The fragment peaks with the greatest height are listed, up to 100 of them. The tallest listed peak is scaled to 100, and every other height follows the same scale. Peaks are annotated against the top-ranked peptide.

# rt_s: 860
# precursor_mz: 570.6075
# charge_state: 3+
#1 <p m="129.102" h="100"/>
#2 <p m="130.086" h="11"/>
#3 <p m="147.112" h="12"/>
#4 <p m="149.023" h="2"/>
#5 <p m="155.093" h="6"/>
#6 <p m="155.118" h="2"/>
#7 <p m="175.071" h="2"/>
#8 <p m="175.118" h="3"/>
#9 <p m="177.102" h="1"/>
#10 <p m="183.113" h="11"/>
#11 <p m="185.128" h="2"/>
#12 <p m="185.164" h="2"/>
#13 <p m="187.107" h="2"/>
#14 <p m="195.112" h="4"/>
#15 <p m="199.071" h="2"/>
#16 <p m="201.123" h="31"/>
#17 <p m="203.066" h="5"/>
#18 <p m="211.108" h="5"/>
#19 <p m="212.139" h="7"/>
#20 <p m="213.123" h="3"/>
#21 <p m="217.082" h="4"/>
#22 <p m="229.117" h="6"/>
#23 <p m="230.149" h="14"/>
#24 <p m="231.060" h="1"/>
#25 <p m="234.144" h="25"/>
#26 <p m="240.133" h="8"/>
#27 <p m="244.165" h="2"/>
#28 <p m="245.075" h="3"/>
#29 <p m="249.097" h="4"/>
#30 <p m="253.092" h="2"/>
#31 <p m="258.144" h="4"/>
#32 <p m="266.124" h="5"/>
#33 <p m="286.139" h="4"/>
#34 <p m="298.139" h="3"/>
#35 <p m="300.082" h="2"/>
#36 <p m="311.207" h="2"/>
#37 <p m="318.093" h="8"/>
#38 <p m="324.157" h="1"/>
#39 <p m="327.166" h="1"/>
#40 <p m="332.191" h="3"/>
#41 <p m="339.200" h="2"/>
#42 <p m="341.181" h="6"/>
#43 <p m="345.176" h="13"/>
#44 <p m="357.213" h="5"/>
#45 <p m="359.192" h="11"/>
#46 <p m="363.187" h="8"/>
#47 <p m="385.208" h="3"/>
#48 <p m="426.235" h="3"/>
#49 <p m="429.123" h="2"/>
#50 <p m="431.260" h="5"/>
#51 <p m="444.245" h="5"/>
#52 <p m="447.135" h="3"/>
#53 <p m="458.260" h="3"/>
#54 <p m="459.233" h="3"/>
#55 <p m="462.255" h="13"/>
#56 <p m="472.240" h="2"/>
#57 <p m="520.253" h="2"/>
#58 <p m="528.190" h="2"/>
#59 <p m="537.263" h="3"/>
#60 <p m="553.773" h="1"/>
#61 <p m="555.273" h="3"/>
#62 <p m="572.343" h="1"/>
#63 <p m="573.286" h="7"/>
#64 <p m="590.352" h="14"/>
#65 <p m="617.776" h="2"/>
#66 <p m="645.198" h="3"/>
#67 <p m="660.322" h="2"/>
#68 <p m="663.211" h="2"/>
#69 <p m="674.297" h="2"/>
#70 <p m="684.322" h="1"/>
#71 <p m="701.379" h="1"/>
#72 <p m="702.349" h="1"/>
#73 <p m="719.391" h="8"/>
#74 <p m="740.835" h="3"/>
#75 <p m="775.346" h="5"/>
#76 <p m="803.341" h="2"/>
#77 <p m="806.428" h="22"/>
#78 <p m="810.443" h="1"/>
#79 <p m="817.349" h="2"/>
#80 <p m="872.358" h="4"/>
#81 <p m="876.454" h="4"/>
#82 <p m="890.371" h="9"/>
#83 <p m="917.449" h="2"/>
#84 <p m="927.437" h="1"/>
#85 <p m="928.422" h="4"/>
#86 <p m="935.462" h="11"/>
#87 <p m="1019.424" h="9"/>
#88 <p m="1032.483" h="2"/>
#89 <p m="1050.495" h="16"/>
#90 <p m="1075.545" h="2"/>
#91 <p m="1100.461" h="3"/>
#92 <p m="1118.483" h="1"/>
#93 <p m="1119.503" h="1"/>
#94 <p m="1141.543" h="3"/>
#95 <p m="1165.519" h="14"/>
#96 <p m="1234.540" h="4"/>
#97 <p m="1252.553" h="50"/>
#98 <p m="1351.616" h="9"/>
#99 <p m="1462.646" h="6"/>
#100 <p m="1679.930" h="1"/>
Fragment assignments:
147.112: y1 +K
234.144: y2 +S
363.187: y3 +E
462.255: y4 +V
590.352: y5 +K
719.391: y6 +E
806.428: y7 +S
935.462: y8 +E
1050.495: y9 +D
1165.519: y10 +D
1252.553: y11 +S
1351.616: y12 +V
740.835: y13 2+ +E
230.149: b2 +TK
359.192: b3 +E
458.260: b4 +V
660.322: b6 +SD
775.346: b7 +D
129.102: y1-H2O
130.086: y1-NH3
345.176: y3-H2O
444.245: y4-H2O
572.343: y5-H2O
701.379: y6-H2O
917.449: y8-H2O
459.233: y8-H2O 2+
1032.483: y9-H2O
1234.540: y11-H2O
617.776: y11-H2O 2+
1462.646: y13-H2O
212.139: b2-H2O
213.123: b2-NH3
341.181: b3-H2O
175.071: int SD-CO
187.107: int VS
199.071: int ES-H2O
201.123: int EV-CO
203.066: int SD
211.108: int EV-H2O
217.082: int ES
229.117: int EV
231.060: int DD
240.133: int KE-H2O
245.075: int DE
258.144: int KE
300.082: int SDD-H2O
318.093: int SDD
339.200: int KEV-H2O
357.213: int KEV
447.135: int SDDE
Plausible peptides:
* TKEVSDDESEKVESK, probability 99%
Monoisotopic mass: 1708.8003 Da | Precursor mass error: +0.2 ppm | Share of listed intensity explained: 77% | Protein match: Putative heat shock protein (A0A3Q0KHG3) | Location: 221-235 | Protein's organism: Schistosoma mansoni | Measured neutral mass: 1708.801 Da | Order not shown by the fragments: T1-K2

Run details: The specimen is from Schistosoma mansoni. Cleavage enzyme: trypsin.